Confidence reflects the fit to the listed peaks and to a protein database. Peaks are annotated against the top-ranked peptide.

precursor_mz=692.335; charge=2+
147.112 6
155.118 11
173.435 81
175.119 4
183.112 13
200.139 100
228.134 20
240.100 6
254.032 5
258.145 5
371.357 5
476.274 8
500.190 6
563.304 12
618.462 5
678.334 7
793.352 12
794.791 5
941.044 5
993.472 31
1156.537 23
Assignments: y1 (147.11) | y4 (476.27) | y5 (563.30) | y6 (678.33) | y7 (793.35) | y9 (993.47) | y10 (1156.54) | b2 (228.13) | y2-H2O (258.15) | a2 (200.14)
Top hit: NIYSLDN[+0.9840]SSIEK [very strong, 98%]
Intensity explained: 61%
Protein's organism: Clostridioides difficile
Observed mass: 1382.655 Da

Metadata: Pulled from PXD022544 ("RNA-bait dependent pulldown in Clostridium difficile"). The sample material stems from Clostridioides difficile 630. Sample conditions: strain: 630; material: cell lysate; extract: RNA-bait pull-down eluate (streptavidin beads). Digestion: trypsin. Instrument = Orbitrap Fusion; fragmentation = HCD.